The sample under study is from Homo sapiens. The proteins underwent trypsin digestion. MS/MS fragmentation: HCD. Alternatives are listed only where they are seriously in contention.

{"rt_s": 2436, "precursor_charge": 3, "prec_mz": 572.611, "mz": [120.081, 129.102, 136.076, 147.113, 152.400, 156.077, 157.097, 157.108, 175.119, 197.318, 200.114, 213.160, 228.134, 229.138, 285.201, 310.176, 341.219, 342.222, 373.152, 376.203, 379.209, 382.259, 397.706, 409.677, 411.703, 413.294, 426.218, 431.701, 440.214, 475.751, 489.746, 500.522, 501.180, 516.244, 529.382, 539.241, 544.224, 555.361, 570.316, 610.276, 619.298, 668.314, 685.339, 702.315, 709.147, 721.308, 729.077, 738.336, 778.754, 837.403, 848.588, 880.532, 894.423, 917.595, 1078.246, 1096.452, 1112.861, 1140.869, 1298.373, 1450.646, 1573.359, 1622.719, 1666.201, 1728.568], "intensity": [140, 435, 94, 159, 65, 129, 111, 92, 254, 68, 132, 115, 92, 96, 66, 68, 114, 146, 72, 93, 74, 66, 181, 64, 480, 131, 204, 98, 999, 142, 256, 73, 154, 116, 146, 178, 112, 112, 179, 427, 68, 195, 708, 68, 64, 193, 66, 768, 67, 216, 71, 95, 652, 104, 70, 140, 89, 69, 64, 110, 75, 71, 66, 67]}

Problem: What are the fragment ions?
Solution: 175.119 -> y1 +R, 379.209 -> y3 +FG, 539.241 -> y4 +C(+57.02), 610.276 -> y5 +A, 738.336 -> y6 +Q, 837.403 -> y7 +V, 894.423 -> y8 +G, 516.244 -> y9^2 +H, 702.315 -> y12^2 +WAD, 200.114 -> b1 +(+43.01)-R, 570.316 -> b4 +LWA, 685.339 -> b5 +D, 411.703 -> b6^2 +H, 440.214 -> b7^2 +G, 489.746 -> b8^2 +V, 157.108 -> y1-18, 721.308 -> y6-17, 668.314 -> b5-17, 431.701 -> b7-17^2, 285.201 -> a2, 129.102 -> internal-GV-28, 157.097 -> internal-GV, 228.134 -> internal-VQ, 373.152 -> internal-WAD, 120.081 -> Imm-F

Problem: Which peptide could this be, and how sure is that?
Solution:
* (+43.01)-RLWADHGVQAC(+57.02)FGR: confident, 99%

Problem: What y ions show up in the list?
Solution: y1, y3, y4, y5, y6, y7, y8, y9 and y12.

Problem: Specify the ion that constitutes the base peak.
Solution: The ion observed at m/z 440.214 is b7^2. It represents the first 7 residues (RLWADHG), charge 2+.

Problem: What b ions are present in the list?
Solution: b1, b4, b5, b6, b7 and b8.